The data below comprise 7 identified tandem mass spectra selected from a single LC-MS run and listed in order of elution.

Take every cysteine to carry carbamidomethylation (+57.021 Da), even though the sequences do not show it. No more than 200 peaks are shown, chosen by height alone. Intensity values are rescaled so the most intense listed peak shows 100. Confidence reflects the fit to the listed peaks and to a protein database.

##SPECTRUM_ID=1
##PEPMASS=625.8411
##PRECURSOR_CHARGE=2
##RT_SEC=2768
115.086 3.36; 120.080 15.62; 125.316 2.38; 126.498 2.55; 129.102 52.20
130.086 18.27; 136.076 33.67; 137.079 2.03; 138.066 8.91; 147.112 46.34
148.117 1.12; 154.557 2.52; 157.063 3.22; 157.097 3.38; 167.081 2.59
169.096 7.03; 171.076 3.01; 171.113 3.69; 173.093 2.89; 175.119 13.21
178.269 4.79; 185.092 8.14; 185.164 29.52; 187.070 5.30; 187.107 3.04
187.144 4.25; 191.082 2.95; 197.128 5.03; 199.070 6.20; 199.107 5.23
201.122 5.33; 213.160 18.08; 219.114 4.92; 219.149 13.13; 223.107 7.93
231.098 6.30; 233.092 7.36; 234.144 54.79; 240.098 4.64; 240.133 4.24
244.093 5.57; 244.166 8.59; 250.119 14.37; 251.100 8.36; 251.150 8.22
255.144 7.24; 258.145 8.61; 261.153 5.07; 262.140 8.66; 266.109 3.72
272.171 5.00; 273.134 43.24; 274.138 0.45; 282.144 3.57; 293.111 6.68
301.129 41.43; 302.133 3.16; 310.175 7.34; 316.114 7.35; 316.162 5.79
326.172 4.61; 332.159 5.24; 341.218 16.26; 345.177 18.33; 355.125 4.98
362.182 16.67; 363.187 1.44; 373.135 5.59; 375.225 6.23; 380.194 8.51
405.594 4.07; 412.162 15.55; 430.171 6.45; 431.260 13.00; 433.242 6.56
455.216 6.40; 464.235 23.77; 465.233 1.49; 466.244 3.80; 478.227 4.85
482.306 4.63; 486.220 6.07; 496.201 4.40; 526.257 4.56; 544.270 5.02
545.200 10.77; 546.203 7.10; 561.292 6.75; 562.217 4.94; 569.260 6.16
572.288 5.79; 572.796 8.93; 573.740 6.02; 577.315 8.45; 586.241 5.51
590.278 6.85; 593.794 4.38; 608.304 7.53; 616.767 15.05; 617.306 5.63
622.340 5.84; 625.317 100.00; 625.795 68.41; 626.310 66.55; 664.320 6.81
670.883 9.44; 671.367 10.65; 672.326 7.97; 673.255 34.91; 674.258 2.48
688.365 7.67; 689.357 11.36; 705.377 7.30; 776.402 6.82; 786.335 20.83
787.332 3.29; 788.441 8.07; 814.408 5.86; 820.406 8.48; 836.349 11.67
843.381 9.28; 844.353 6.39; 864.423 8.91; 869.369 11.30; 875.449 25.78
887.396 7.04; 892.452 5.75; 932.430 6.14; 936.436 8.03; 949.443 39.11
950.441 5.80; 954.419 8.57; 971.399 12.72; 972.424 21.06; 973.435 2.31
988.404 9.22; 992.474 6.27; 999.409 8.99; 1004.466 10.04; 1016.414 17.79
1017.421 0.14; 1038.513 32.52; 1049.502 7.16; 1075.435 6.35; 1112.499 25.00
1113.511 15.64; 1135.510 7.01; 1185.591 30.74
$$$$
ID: VLYSVQQTANK (confidence 0.99)
Backbone bonds with an ion: 8 of 10; Observed mass: 1249.668 Da; Order not fixed by the main ion series: V1-L2, T8-A9
Explained peaks:
147.112  y1
261.153  y2
433.242  y4
561.292  y5
689.357  y6
345.177  y6++
788.441  y7
875.449  y8
1038.513  y9
213.160  b2
129.102  y1-H2O
130.086  y1-NH3
544.270  y5-NH3
672.326  y6-NH3
185.164  a2
478.227  internal YSVQ
136.076  immonium Y
137.079  immonium Y 13C
148.117  y1 13C
Likely co-fragmented peptide: HYEDQLTESK, 2+, precursor 625.29. Ions: y2 234.144, b2 301.129, y3 363.187, b3 430.171, y4 464.235, b4 545.200, y5 577.315, b5 673.255, y6 705.377, b6 786.335, y7 820.406, y8 949.443, y9 1112.499

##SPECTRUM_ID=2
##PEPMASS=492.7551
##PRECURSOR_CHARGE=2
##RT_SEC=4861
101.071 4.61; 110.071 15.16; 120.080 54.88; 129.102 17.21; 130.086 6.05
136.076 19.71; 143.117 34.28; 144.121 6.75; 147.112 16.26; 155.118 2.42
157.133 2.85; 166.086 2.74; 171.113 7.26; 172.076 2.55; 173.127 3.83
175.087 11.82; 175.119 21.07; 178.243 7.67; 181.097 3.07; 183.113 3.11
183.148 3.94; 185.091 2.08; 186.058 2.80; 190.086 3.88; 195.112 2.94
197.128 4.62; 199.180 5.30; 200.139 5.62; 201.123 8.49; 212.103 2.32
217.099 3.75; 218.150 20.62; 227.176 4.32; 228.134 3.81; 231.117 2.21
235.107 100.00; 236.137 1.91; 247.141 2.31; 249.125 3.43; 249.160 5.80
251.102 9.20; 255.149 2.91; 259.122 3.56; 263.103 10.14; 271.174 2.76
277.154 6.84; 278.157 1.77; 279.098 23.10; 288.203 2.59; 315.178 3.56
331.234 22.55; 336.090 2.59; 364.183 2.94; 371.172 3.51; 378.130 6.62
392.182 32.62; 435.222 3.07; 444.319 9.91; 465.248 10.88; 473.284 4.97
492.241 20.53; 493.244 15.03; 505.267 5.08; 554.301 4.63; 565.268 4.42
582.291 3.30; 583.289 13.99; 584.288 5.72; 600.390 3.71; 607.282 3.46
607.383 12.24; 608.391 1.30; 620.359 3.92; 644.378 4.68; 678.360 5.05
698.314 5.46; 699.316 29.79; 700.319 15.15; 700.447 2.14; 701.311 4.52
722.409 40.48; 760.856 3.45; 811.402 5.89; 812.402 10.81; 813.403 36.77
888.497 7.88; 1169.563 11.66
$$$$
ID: DFDYILAK (confidence 0.99)
Backbone bonds with an ion: 6 of 7; Observed mass: 983.496 Da; Order not fixed by the main ion series: D1-F2
Explained peaks:
147.112  y1
218.150  y2
331.234  y3
444.319  y4
607.383  y5
722.409  y6
263.103  b2
378.130  b3
129.102  y1-H2O
130.086  y1-NH3
200.139  y2-H2O
201.123  y2-NH3
235.107  a2
199.180  internal IL-CO
227.176  internal IL
249.160  internal YI-CO
251.102  internal DY-CO
277.154  internal YI
279.098  internal DY
392.182  internal DYI
505.267  internal DYIL
120.080  immonium F
136.076  immonium Y
278.157  internal YI 13C
608.391  y5 13C

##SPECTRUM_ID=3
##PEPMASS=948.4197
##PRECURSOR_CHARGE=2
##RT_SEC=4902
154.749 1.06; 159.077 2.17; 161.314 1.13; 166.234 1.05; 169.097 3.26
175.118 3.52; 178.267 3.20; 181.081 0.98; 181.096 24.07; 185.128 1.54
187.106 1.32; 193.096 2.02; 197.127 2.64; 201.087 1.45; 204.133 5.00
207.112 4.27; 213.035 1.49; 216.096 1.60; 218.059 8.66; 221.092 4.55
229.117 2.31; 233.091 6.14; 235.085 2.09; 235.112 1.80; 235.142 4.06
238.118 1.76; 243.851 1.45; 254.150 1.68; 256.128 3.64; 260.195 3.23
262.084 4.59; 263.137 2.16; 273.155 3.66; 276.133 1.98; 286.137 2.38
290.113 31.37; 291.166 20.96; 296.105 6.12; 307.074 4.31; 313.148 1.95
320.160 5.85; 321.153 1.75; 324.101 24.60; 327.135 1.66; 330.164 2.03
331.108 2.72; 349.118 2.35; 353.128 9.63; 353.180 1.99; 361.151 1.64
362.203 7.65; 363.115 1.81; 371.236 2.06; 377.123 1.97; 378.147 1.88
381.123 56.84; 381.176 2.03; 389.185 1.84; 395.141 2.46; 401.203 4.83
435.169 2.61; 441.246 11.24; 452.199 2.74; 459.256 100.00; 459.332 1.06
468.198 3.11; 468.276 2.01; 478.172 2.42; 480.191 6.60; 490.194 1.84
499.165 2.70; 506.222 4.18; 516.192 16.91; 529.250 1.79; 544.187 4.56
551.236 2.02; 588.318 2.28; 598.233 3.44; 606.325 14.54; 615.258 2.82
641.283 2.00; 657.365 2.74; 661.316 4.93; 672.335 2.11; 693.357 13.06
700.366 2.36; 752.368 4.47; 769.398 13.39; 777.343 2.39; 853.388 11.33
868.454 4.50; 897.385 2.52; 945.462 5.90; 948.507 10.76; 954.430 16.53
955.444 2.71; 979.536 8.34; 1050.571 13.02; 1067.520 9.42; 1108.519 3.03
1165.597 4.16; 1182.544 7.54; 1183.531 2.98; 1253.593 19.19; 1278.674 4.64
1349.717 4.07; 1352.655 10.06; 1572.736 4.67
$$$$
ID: YCGYVADITCSFPASGK (confidence 0.99)
Backbone bonds with an ion: 14 of 16; Observed mass: 1894.825 Da; Order not fixed by the main ion series: Y1-C2, G16-K17
Explained peaks:
204.133  y2
291.166  y3
362.203  y4
459.256  y5
606.325  y6
693.357  y7
853.388  y8
954.430  y9
1067.520  y10
1182.544  y11
1253.593  y12
1352.655  y13
1572.736  y15
324.101  b2
381.123  b3
544.187  b4
187.106  y2-NH3
273.155  y3-H2O
441.246  y5-H2O
588.318  y6-H2O
363.115  b3-H2O
296.105  a2
353.128  a3
516.192  a4
159.077  internal AS
169.097  internal PA
193.096  internal GY-CO
216.096  internal ASG
218.059  internal CG
221.092  internal GY
229.117  internal DI
235.142  internal YV-CO
238.118  internal PAS-H2O
256.128  internal PAS
262.084  internal TC
263.137  internal YV
313.148  internal PASG
320.160  internal GYV
330.164  internal DIT
331.108  internal TCS-H2O
349.118  internal TCS
395.141  internal CSF
401.203  internal ADIT
480.191  internal CGYV
490.194  internal DITC

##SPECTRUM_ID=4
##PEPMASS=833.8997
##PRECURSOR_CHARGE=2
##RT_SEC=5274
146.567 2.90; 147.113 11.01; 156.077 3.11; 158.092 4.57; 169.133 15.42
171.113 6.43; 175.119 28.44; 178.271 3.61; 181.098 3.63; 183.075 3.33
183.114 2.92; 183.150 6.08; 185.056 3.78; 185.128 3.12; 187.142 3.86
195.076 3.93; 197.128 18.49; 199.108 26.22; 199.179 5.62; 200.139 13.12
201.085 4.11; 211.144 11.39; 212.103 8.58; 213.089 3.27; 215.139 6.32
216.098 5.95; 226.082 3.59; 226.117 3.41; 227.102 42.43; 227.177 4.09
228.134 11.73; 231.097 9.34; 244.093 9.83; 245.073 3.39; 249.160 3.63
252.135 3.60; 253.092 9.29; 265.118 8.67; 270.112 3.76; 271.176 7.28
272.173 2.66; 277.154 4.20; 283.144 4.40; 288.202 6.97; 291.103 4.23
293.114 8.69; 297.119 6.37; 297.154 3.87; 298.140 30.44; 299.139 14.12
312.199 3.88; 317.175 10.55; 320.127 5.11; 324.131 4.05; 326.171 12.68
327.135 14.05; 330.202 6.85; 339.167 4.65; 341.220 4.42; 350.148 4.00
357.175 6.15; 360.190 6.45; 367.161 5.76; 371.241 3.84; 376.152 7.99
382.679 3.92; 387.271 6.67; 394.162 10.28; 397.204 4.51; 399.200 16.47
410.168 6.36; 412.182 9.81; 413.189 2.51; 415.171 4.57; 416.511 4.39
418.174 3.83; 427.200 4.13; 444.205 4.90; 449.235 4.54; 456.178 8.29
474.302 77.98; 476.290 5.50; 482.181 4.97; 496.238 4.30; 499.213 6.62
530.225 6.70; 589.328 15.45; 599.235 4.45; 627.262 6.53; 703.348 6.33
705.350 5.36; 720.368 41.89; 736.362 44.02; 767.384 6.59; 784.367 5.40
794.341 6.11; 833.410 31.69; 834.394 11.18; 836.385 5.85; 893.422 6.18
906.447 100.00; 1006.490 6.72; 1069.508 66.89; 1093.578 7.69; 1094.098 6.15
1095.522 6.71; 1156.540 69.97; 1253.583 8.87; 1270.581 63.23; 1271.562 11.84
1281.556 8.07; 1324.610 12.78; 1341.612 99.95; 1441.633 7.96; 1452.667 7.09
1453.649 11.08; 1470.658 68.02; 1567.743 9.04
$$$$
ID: VPEANSYWMDSVIR (confidence 0.99)
Backbone bonds with an ion: 13 of 13; Observed mass: 1665.785 Da; Order not fixed by the main ion series: none
Explained peaks:
175.119  y1
288.202  y2
387.271  y3
474.302  y4
589.328  y5
720.368  y6
906.447  y7
1069.508  y8
1156.540  y9
1270.581  y10
1341.612  y11
1470.658  y12
784.367  y13++
197.128  b2
326.171  b3
397.204  b4
158.092  y1-NH3
271.176  y2-NH3
703.348  y6-NH3
1452.667  y12-H2O
1453.649  y12-NH3
169.133  a2
183.075  internal EA-H2O
199.108  internal PE-CO
201.085  internal EA
227.102  internal PE
298.140  internal PEA
350.148  internal YW
412.182  internal PEAN
499.213  internal PEANS
413.189  internal PEAN 13C

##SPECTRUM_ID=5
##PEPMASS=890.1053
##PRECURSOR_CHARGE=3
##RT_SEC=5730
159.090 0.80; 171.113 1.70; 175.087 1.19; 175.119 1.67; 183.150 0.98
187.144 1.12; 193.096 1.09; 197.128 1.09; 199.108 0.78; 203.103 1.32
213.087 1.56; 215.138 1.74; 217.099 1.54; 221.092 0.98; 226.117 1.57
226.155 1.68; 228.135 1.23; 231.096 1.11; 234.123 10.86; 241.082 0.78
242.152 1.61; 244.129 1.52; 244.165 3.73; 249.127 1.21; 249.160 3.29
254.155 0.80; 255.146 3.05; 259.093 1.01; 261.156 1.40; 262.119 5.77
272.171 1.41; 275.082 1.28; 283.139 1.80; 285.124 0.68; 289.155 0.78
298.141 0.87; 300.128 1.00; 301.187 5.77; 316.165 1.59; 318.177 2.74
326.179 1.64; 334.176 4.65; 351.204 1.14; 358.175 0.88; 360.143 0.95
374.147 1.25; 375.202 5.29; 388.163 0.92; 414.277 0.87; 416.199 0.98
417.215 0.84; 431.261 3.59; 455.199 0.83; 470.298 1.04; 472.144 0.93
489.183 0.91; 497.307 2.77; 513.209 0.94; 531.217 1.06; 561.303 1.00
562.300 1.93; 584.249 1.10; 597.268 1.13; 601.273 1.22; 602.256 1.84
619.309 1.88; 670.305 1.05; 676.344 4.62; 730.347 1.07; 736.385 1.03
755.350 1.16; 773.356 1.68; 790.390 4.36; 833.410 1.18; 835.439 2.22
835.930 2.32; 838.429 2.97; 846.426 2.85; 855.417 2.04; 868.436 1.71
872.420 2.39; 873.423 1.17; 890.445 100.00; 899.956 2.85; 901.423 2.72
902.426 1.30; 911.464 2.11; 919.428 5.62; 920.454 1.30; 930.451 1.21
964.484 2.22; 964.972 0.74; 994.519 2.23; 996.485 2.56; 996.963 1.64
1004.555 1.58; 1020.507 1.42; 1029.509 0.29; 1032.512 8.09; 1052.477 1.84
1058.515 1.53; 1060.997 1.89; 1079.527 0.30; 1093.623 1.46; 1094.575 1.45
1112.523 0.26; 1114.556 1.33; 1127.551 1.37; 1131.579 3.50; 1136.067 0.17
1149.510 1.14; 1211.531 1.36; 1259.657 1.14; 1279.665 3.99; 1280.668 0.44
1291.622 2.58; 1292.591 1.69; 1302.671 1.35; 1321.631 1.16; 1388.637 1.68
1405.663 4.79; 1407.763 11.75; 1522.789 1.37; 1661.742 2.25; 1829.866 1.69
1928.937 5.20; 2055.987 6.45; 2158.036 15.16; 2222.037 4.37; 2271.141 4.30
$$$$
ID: LGYLTEEEFDKWVRPEDM[+15.9949]LGPK (confidence 0.90)
Backbone bonds with an ion: 12 of 21; Observed mass: 2667.294 Da; Order not fixed by the main ion series: L1-G2, E7-D10, K11-V13, R14-E16, P21-K22
Explained peaks:
244.165  y2
301.187  y3
414.277  y4
561.303  y5
676.344  y6
1058.515  y9
736.385  y12++
996.485  y16++
1060.997  y17++
2222.037  y18
171.113  b2
334.176  b3
226.155  y2-H2O
497.307  y5-CH4SO
838.429  y8-CH4SO
964.484  y16-CH4SO++
1052.477  y17-NH3++
2158.036  y18-CH4SO
2271.141  y19-CH4SO
316.165  b3-H2O
159.090  immonium W

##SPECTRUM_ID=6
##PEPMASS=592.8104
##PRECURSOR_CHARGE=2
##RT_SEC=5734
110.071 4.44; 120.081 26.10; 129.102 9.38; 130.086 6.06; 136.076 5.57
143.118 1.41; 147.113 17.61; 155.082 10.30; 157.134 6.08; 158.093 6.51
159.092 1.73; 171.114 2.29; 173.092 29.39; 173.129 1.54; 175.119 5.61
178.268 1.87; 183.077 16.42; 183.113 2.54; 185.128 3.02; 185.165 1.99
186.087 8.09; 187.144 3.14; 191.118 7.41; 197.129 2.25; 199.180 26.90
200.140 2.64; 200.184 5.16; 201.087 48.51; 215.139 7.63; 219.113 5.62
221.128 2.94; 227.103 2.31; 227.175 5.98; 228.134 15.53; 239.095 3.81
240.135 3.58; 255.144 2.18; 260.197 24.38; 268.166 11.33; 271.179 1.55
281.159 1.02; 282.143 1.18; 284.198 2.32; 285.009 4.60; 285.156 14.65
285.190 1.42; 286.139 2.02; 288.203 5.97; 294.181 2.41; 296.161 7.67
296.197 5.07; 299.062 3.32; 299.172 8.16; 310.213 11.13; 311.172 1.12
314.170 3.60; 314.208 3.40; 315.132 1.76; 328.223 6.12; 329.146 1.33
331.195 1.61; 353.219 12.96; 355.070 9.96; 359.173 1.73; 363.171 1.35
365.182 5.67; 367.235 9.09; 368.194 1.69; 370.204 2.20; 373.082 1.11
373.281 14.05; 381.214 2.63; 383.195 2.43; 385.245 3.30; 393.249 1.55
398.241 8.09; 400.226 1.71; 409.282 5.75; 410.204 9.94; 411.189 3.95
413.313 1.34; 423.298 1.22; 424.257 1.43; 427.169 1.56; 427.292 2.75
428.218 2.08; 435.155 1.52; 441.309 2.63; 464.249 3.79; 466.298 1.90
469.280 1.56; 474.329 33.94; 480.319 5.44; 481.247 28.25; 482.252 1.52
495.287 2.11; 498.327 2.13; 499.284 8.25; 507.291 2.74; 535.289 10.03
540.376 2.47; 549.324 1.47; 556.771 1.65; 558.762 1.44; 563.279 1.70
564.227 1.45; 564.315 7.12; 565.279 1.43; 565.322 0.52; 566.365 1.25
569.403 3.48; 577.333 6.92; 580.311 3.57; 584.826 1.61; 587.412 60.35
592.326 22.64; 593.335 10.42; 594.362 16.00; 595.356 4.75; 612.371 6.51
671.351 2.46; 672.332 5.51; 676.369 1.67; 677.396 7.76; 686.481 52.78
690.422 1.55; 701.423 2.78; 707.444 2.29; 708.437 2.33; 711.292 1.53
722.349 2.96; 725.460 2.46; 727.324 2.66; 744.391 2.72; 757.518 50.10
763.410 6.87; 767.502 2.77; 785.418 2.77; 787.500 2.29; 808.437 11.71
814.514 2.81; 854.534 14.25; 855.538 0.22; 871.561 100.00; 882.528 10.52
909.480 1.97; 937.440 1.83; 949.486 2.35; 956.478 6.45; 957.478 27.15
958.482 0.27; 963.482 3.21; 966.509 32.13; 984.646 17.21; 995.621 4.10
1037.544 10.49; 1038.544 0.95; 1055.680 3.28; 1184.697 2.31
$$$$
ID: FAGTMLFELR (confidence 0.90)
Backbone bonds with an ion: 8 of 9; Observed mass: 1183.606 Da; Order not fixed by the main ion series: F7-E8
Explained peaks:
175.119  y1
288.203  y2
564.315  y4
677.396  y5
808.437  y6
909.480  y7
966.509  y8
1037.544  y9
219.113  b2
158.093  y1-NH3
271.179  y2-NH3
949.486  y8-NH3
359.173  b4-H2O
191.118  a2
120.081  immonium F
565.322  y4 13C
1038.544  y9 13C
Likely co-fragmented peptide: EAINAVLTILK, 2+, precursor 592.87. Ions: y1 147.113, b2 201.087, y2 260.197, b3 314.170, y3 373.281, y4 474.329, y5 587.412, y6 686.481, y7 757.518, y8 871.561, y9 984.646, y10 1055.680

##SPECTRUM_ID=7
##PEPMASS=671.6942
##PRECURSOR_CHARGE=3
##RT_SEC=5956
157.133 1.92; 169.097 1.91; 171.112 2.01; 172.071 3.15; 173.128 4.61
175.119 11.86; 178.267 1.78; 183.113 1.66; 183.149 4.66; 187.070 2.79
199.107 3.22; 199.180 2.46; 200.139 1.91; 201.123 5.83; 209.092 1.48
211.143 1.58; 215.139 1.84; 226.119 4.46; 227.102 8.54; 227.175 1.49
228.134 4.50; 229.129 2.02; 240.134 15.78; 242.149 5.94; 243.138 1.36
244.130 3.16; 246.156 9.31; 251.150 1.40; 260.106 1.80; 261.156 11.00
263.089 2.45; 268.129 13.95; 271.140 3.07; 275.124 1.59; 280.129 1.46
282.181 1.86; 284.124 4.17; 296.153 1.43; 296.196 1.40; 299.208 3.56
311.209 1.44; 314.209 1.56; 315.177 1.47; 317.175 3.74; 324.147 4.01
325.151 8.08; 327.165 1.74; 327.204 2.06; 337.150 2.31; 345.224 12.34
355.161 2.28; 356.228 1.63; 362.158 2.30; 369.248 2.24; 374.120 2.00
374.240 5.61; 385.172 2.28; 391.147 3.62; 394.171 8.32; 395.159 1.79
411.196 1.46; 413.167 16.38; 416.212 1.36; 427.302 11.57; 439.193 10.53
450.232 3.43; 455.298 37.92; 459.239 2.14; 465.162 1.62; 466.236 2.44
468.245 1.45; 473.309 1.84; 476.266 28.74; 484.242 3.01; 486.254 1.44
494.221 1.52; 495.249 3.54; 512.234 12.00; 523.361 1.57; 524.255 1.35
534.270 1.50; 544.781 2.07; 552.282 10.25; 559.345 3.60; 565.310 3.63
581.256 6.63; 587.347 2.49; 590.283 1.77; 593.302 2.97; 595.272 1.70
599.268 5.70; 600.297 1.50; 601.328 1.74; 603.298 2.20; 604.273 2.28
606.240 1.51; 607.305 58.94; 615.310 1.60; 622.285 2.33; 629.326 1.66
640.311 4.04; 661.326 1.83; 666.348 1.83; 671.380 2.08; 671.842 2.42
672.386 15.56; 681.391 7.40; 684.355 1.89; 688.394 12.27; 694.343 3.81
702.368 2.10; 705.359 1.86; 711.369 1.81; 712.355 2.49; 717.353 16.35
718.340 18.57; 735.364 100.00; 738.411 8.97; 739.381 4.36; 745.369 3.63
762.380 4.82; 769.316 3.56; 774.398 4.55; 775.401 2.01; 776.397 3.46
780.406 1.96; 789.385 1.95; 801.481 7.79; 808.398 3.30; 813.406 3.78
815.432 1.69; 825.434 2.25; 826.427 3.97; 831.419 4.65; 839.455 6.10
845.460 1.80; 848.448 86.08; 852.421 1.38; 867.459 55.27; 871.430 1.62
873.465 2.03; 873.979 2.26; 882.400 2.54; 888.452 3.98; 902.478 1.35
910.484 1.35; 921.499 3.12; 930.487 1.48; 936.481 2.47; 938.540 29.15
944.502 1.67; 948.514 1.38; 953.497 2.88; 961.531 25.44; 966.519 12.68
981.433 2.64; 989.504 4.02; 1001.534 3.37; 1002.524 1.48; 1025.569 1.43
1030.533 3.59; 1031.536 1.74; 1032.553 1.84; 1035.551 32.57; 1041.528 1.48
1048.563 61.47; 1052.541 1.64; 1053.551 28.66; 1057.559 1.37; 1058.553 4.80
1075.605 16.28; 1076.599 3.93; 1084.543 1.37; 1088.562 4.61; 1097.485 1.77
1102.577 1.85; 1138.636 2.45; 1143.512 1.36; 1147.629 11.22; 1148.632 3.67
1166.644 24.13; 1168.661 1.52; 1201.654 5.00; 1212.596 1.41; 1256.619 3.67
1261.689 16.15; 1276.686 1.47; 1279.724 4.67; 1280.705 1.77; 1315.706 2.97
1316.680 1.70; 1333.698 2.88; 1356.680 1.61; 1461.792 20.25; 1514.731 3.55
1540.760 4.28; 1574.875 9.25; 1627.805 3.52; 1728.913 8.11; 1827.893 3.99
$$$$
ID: [-17.0265]-QGVGNLSIWHHLTNVLNK (confidence 0.99)
Backbone bonds with an ion: 13 of 17; Observed mass: 2012.061 Da; Order not fixed by the main ion series: Q1-V3, S7-I8, N17-K18
Explained peaks:
261.156  y2
374.240  y3
473.309  y4
587.347  y5
688.394  y6
801.481  y7
938.540  y8
1075.605  y9
1261.689  y10
1461.792  y12
1574.875  y13
873.465  y15++
268.129  b3
325.151  b4
439.193  b5
552.282  b6
1212.596  b11
1540.760  b14
244.130  y2-NH3
356.228  y3-H2O
455.298  y4-H2O
1728.913  y15-NH3
534.270  b6-H2O
622.285  b7-NH3
735.364  b8-NH3
705.359  b13-NH3++
762.380  b14-NH3++
240.134  a3
411.196  a5
271.140  internal VGN
296.196  internal LSI-H2O
314.209  internal LSI
327.204  internal NVL

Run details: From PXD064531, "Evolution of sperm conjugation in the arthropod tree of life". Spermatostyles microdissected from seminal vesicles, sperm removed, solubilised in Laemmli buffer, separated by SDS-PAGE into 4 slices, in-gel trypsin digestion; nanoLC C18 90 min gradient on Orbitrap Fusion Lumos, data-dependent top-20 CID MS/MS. Conditions of this sample: organism: Cuerna striata; material: spermatostyles (pooled from several males); extract: SDS-PAGE gel slice, in-gel tryptic digest; fraction: gel slice 2. Enzyme: trypsin. Which instrument? Orbitrap Fusion Lumos.